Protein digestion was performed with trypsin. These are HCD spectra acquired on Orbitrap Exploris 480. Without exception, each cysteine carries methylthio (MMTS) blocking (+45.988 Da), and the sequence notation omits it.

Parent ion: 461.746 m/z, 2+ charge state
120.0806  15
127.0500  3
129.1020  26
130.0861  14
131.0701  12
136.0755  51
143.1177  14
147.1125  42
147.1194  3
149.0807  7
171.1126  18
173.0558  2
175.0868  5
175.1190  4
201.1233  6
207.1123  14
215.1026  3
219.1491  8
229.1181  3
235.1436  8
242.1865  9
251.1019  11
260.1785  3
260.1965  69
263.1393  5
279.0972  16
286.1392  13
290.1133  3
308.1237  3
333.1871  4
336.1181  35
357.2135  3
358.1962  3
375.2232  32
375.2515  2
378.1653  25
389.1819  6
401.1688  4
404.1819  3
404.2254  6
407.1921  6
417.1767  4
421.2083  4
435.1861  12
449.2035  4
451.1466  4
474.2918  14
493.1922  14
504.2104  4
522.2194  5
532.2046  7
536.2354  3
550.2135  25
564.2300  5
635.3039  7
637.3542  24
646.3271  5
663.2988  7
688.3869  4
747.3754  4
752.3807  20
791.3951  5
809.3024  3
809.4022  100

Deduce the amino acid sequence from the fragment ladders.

Precursor (2+) at m/z 461.746: neutral mass 921.477 Da.

With water plus a proton (19.018) as the starting point, the y ladder from the C-terminus reads:
y1 147.1125: +128.0947 = K
y2 260.1965: +113.0840 = L/I
y3 375.2232: +115.0267 = D
y4 474.2918: +99.0686 = V
y5 637.3542: +163.0624 = Y
y6 752.3807: +115.0265 = D
y7 809.4022: +57.0215 = G
MH+ exceeds the last y ion by 113.08, corresponding to L/I

Beginning at a proton (1.007), read the b ions from the N-terminus:
b2 171.1126: +170.1053 = maybe A + V, or G + L/I; order not shown
b3 286.1392: +115.0266 = D
b4 449.2035: +163.0643 = Y
b6 663.2988: +214.0953 = maybe D + V; order not shown
Subtract the last b ion from the whole peptide (MH+, less water): 241.18 = maybe K + L/I; order not shown

The match is the peptide IGDYVDIK. Its calculated mass is 921.481 Da. Note that the steps do not separate L from I.

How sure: firm, 99%
Assignments: 129.1020: y1-18 | 130.0861: y1-17 | 136.0755: imm. Y | 143.1177: a2 | 147.1125: y1 | 171.1126: b2 | 173.0558: internal-GD | 201.1233: internal-DI-28 | 215.1026: internal-VD | 229.1181: internal-DI | 235.1436: internal-YV-28 | 242.1865: y2-18 | 251.1019: internal-DY-28 | 260.1965: y2 | 263.1393: internal-YV | 279.0972: internal-DY | 286.1392: b3 | 336.1181: internal-GDY | 357.2135: y3-18 | 358.1962: y3-17 | 375.2232: y3 | 378.1653: internal-DYV | 421.2083: a4 | 435.1861: internal-GDYV | 449.2035: b4 | 474.2918: y4 | 493.1922: internal-DYVD | 635.3039: a6 | 637.3542: y5 | 663.2988: b6 | 752.3807: y6 | 791.3951: y7-18 | 809.4022: y7